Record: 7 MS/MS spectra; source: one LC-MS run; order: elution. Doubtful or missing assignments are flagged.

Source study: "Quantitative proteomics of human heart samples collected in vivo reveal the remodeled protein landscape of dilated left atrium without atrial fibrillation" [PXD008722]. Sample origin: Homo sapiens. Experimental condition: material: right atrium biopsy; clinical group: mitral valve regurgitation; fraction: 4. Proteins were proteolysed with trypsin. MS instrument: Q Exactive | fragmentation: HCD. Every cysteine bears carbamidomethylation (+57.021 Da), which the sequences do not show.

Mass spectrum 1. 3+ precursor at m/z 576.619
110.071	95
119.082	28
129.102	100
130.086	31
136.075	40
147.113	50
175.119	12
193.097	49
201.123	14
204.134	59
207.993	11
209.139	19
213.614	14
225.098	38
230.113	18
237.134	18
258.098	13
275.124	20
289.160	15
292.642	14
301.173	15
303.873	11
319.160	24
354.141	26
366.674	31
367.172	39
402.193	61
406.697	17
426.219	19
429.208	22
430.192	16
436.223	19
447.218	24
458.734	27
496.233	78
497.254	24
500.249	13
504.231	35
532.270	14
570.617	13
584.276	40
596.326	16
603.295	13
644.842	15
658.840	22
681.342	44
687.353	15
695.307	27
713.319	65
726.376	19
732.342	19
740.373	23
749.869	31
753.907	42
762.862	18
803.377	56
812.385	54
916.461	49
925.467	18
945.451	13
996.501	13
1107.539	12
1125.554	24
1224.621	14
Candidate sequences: {"TQHHVEALVEHQN[+0.9840]GK": "secure"}
PTMs: deamidation on N13 | Intensity explained: 67%
Explained peaks:
110.071	95	imm(H)
119.082	28	n/a
129.102	100	y1-18
130.086	31	y1-17
136.075	40	n/a
147.113	50	y1
175.119	12	n/a
193.097	49	n/a
201.123	14	n/a
204.134	59	y2
207.993	11	n/a
209.139	19	internal-HV-28
213.614	14	n/a
225.098	38	n/a
230.113	18	b2
237.134	18	internal-HV
258.098	13	n/a
275.124	20	internal-HH
289.160	15	n/a
292.642	14	y5(2+)
301.173	15	n/a
303.873	11	n/a
319.160	24	y3
354.141	26	n/a
366.674	31	b6(2+)
367.172	39	b3
402.193	61	b7(2+)
406.697	17	y7(2+)
426.219	19	n/a
429.208	22	y4-18
430.192	16	y4-17
436.223	19	n/a
447.218	24	y4
458.734	27	b8(2+)
496.233	78	n/a
497.254	24	n/a
500.249	13	y13(3+)
504.231	35	b4
532.270	14	n/a
570.617	13	p-18(3+)
584.276	40	y5
596.326	16	n/a
603.295	13	b5
644.842	15	n/a
658.840	22	n/a
681.342	44	y12(2+)
687.353	15	n/a
695.307	27	y6-18
713.319	65	y6
726.376	19	n/a
732.342	19	b6
740.373	23	n/a
749.869	31	y13(2+)
753.907	42	n/a
762.862	18	b13(2+)
803.377	56	b7
812.385	54	y7
916.461	49	b8
925.467	18	y8
945.451	13	n/a
996.501	13	y9
1107.539	12	y10-18
1125.554	24	y10
1224.621	14	y11

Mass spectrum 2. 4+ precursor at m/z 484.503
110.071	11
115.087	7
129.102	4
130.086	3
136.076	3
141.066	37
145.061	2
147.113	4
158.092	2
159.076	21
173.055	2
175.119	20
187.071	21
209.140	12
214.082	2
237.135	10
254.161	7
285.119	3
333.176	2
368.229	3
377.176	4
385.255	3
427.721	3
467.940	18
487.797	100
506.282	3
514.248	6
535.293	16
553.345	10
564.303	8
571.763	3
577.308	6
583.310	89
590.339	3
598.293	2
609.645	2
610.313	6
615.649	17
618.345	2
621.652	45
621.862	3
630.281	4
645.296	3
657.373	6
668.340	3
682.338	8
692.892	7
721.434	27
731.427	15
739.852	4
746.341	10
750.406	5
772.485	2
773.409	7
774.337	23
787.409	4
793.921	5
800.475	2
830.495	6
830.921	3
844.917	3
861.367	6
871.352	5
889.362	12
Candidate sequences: {"ADGSSDAAREPRPAPAPIR isolated at M+1": "secure"}
PTMs: none | Intensity explained: 62%
Explained peaks:
110.071	11	n/a
115.087	7	n/a
129.102	4	n/a
130.086	3	n/a
136.076	3	n/a
141.066	37	n/a
145.061	2	internal-GS
147.113	4	n/a
158.092	2	y1-17
159.076	21	a2
173.055	2	internal-DG
175.119	20	y1
187.071	21	b2
209.140	12	n/a
214.082	2	n/a
237.135	10	n/a
254.161	7	internal-PR
285.119	3	n/a
333.176	2	n/a
368.229	3	y3-17
377.176	4	n/a
385.255	3	y3
427.721	3	n/a
467.940	18	y13(3+)
487.797	100	y9(2+)
506.282	3	y14(3+)
514.248	6	n/a
535.293	16	y15(3+)
553.345	10	y5
564.303	8	y16(3+)
571.763	3	n/a
577.308	6	n/a
583.310	89	y17(3+)
590.339	3	internal-PRPAPA
598.293	2	n/a
609.645	2	n/a
610.313	6	n/a
615.649	17	n/a
618.345	2	n/a
621.652	45	y18(3+)
621.862	3	y11-17(2+)
630.281	4	n/a
645.296	3	n/a
657.373	6	y12-17(2+)
668.340	3	n/a
682.338	8	n/a
692.892	7	y13-17(2+)
721.434	27	y7
731.427	15	n/a
739.852	4	b15(2+)
746.341	10	n/a
750.406	5	y14-17(2+)
772.485	2	n/a
773.409	7	n/a
774.337	23	n/a
787.409	4	n/a
793.921	5	y15-17(2+)
800.475	2	n/a
830.495	6	n/a
830.921	3	n/a
844.917	3	n/a
861.367	6	n/a
871.352	5	n/a
889.362	12	n/a

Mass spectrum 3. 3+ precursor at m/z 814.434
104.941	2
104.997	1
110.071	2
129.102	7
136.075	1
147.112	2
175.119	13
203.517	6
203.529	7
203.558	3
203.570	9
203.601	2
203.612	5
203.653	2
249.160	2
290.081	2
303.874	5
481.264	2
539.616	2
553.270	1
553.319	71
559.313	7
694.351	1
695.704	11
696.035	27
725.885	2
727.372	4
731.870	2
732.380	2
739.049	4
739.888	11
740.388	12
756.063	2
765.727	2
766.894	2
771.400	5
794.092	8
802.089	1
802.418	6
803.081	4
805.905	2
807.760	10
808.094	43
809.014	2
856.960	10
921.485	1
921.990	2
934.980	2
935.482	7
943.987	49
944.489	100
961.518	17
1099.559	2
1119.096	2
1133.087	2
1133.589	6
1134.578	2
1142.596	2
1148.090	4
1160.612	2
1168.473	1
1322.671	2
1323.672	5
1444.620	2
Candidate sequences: {"KPESREPQGALERPPVDHGLAR isolated at M+2": "probable"}
PTMs: none | Intensity explained: 78%
Explained peaks:
104.941	2	n/a
104.997	1	n/a
110.071	2	imm(H)
129.102	7	n/a
136.075	1	n/a
147.112	2	n/a
175.119	13	y1
203.517	6	n/a
203.529	7	n/a
203.558	3	n/a
203.570	9	n/a
203.601	2	n/a
203.612	5	n/a
203.653	2	n/a
249.160	2	n/a
290.081	2	n/a
303.874	5	n/a
481.264	2	y9(2+)
539.616	2	n/a
553.270	1	n/a
553.319	71	y5
559.313	7	y10(2+)
694.351	1	n/a
695.704	11	y19(3+)
696.035	27	y19(3+) M+1
725.885	2	n/a
727.372	4	b6
731.870	2	n/a
732.380	2	n/a
739.049	4	n/a
739.888	11	b13(2+)
740.388	12	b13(2+) M+1
756.063	2	n/a
765.727	2	n/a
766.894	2	n/a
771.400	5	n/a
794.092	8	n/a
802.089	1	n/a
802.418	6	n/a
803.081	4	n/a
805.905	2	n/a
807.760	10	p-18(3+)
808.094	43	p-17(3+)
809.014	2	n/a
856.960	10	y16(2+)
921.485	1	y17(2+)
921.990	2	y17(2+) M+1
934.980	2	b17-18(2+)
935.482	7	b17-17(2+)
943.987	49	b17(2+)
944.489	100	y9-17
961.518	17	y9
1099.559	2	n/a
1119.096	2	n/a
1133.087	2	b21(2+)
1133.589	6	b21(2+) M+1
1134.578	2	n/a
1142.596	2	n/a
1148.090	4	n/a
1160.612	2	n/a
1168.473	1	n/a
1322.671	2	b12
1323.672	5	b12 M+1
1444.620	2	n/a

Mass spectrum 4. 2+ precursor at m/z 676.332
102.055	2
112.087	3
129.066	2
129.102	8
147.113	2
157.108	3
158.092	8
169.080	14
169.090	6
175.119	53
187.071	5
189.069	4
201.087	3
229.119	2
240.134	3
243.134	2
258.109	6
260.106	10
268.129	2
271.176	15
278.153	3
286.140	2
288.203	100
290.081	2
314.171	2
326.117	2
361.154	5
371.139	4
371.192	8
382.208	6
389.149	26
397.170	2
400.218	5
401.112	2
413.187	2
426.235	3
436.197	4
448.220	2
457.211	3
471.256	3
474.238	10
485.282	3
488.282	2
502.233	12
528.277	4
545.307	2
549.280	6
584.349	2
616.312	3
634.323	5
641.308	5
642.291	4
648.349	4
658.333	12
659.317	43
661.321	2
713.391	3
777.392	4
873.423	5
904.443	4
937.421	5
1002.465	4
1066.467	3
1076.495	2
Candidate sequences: unidentified

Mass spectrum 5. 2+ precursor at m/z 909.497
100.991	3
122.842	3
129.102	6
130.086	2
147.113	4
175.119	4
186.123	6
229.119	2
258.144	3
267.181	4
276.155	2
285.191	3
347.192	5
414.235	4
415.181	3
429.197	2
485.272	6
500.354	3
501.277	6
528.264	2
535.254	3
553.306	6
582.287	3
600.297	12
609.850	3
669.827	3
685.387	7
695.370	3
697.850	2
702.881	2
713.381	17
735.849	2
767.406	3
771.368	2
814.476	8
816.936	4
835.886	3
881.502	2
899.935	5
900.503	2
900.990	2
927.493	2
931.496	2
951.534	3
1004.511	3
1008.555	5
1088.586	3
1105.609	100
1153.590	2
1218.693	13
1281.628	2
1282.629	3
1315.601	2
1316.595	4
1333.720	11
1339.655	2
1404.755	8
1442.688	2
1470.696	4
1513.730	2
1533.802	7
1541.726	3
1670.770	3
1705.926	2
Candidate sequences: {"GKVEADIPGHGQEVLIR": "secure"}
PTMs: none | Intensity explained: 73% | Specificity: one end was not made by the enzyme
Explained peaks:
100.991	3	n/a
122.842	3	n/a
129.102	6	n/a
130.086	2	n/a
147.113	4	n/a
175.119	4	y1
186.123	6	b2
229.119	2	internal-VE
258.144	3	n/a
267.181	4	b3-18
276.155	2	n/a
285.191	3	b3
347.192	5	n/a
414.235	4	b4
415.181	3	internal-VEAD
429.197	2	internal-EADI
485.272	6	b5
500.354	3	y4
501.277	6	n/a
528.264	2	n/a
535.254	3	n/a
553.306	6	y10(2+)
582.287	3	b6-18
600.297	12	b6
609.850	3	y11(2+)
669.827	3	n/a
685.387	7	a7
695.370	3	b7-18
697.850	2	n/a
702.881	2	y13(2+)
713.381	17	b7
735.849	2	n/a
767.406	3	y14(2+)
771.368	2	n/a
814.476	8	y7
816.936	4	y15(2+)
835.886	3	n/a
881.502	2	n/a
899.935	5	n/a
900.503	2	n/a
900.990	2	p-17(2+)
927.493	2	n/a
931.496	2	n/a
951.534	3	y8
1004.511	3	b10
1008.555	5	y9
1088.586	3	y10-17
1105.609	100	y10
1153.590	2	n/a
1218.693	13	y11
1281.628	2	n/a
1282.629	3	n/a
1315.601	2	n/a
1316.595	4	n/a
1333.720	11	y12
1339.655	2	n/a
1404.755	8	y13
1442.688	2	n/a
1470.696	4	n/a
1513.730	2	n/a
1533.802	7	y14
1541.726	3	n/a
1670.770	3	n/a
1705.926	2	n/a

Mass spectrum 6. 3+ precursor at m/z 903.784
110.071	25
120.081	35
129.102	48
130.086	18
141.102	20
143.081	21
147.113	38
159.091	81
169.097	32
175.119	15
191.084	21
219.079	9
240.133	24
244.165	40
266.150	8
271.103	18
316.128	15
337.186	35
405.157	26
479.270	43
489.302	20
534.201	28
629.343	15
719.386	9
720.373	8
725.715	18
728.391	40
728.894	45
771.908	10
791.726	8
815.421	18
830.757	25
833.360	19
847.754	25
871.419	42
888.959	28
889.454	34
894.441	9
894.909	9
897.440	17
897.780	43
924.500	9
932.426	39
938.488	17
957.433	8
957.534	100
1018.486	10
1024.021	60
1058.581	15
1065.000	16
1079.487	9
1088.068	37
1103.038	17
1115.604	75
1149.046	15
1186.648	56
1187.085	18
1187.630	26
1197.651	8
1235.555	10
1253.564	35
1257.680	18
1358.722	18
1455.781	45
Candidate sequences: {"SMWEKGNVFSSPTAAGTPNKETAGLK isolated at M+1": "secure"}
PTMs: none | Intensity explained: 73%
Explained peaks:
110.071	25	n/a
120.081	35	imm(F)
129.102	48	y1-18
130.086	18	y1-17
141.102	20	n/a
143.081	21	internal-AA
147.113	38	y1
159.091	81	imm(W)
169.097	32	n/a
175.119	15	n/a
191.084	21	a2
219.079	9	b2
240.133	24	n/a
244.165	40	n/a
266.150	8	n/a
271.103	18	n/a
316.128	15	internal-WE
337.186	35	n/a
405.157	26	b3
479.270	43	y9(2+)
489.302	20	y5
534.201	28	b4
629.343	15	y13(2+)
719.386	9	y15-18(2+)
720.373	8	n/a
725.715	18	n/a
728.391	40	y15(2+)
728.894	45	y15(2+) M+1
771.908	10	y16(2+)
791.726	8	n/a
815.421	18	y17(2+)
830.757	25	y24(3+)
833.360	19	b7
847.754	25	n/a
871.419	42	n/a
888.959	28	y18(2+)
889.454	34	y18(2+) M+1
894.441	9	n/a
894.909	9	n/a
897.440	17	p-18(3+)
897.780	43	p-17(3+)
924.500	9	n/a
932.426	39	b8
938.488	17	y19(2+)
957.433	8	n/a
957.534	100	y9
1018.486	10	n/a
1024.021	60	y21(2+)
1058.581	15	y10
1065.000	16	n/a
1079.487	9	b9
1088.068	37	y22(2+)
1103.038	17	n/a
1115.604	75	y11
1149.046	15	n/a
1186.648	56	y12
1187.085	18	n/a
1187.630	26	n/a
1197.651	8	n/a
1235.555	10	b11-18
1253.564	35	b11
1257.680	18	y13
1358.722	18	y14
1455.781	45	y15

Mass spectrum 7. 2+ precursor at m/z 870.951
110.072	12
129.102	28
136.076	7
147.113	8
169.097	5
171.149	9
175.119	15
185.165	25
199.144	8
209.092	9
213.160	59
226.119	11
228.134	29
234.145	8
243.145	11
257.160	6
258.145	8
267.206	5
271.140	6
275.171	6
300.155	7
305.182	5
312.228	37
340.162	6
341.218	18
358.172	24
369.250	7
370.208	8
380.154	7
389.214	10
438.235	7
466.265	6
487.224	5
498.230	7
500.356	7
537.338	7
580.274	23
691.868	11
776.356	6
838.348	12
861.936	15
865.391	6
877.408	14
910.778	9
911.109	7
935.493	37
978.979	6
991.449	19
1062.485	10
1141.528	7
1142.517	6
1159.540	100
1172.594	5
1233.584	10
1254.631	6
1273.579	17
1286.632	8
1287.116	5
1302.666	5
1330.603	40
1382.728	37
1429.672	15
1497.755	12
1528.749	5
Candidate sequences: {"VIVVGNPANTN[-17.0265]CLTASK": "favoured"}
Explained peaks:
110.072	12	n/a
129.102	28	y1-18
136.076	7	n/a
147.113	8	y1
169.097	5	internal-PA
171.149	9	internal-VV-28
175.119	15	n/a
185.165	25	a2
199.144	8	internal-VV
209.092	9	n/a
213.160	59	b2
226.119	11	n/a
228.134	29	n/a
234.145	8	y2
243.145	11	n/a
257.160	6	n/a
258.145	8	n/a
267.206	5	n/a
271.140	6	internal-VGN
275.171	6	n/a
300.155	7	n/a
305.182	5	y3
312.228	37	b3
340.162	6	internal-GNPA
341.218	18	n/a
358.172	24	n/a
369.250	7	internal-IVVG
370.208	8	internal-VVGN
380.154	7	n/a
389.214	10	n/a
438.235	7	n/a
466.265	6	n/a
487.224	5	y9-18(2+)
498.230	7	n/a
500.356	7	n/a
537.338	7	n/a
580.274	23	y11(2+)
691.868	11	n/a
776.356	6	y7
838.348	12	n/a
861.936	15	n/a
865.391	6	n/a
877.408	14	y8
910.778	9	n/a
911.109	7	n/a
935.493	37	n/a
978.979	6	n/a
991.449	19	y9
1062.485	10	y10
1141.528	7	y11-18
1142.517	6	y11-17
1159.540	100	y11
1172.594	5	n/a
1233.584	10	n/a
1254.631	6	n/a
1273.579	17	y12
1286.632	8	n/a
1287.116	5	n/a
1302.666	5	n/a
1330.603	40	y13
1382.728	37	n/a
1429.672	15	y14
1497.755	12	n/a
1528.749	5	y15